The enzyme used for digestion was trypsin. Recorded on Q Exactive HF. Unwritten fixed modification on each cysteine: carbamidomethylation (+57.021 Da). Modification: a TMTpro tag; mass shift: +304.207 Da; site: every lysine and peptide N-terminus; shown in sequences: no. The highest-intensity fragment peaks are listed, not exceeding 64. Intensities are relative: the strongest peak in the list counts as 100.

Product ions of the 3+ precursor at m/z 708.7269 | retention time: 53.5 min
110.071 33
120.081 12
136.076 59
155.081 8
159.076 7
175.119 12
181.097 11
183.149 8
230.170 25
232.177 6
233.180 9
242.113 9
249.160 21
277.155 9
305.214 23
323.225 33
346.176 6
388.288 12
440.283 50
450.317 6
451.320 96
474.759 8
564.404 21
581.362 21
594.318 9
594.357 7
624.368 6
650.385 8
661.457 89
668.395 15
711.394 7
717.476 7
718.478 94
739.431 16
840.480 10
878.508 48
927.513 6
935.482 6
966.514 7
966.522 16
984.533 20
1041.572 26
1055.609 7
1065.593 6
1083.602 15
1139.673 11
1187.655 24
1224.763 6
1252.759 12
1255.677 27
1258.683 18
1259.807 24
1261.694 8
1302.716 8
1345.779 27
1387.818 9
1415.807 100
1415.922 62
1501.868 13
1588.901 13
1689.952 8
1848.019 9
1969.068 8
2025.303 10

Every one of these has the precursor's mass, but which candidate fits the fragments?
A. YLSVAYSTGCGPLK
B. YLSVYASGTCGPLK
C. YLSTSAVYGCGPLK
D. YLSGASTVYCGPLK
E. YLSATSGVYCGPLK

(E)
Counting the matched b and y ions gives 7 for A, 7 for B, 8 for C, 10 for D and 13 for E.

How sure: confident, 99%
Peak annotations: 136.076 [immonium Y], 155.081 [internal GP], 159.076 [internal SA], 305.214 [intact tag], 440.283 [a1], 451.320 [y1], 564.404 [y2], 581.362 [b2], 650.385 [b3-H2O], 661.457 [y3], 668.395 [b3], 718.478 [y4], 739.431 [b4], 840.480 [b5], 878.508 [y5], 927.513 [b6], 966.522 [b7-H2O], 984.533 [b7], 1041.572 [y6], 1055.609 [a8], 1065.593 [b8-H2O], 1083.602 [b8]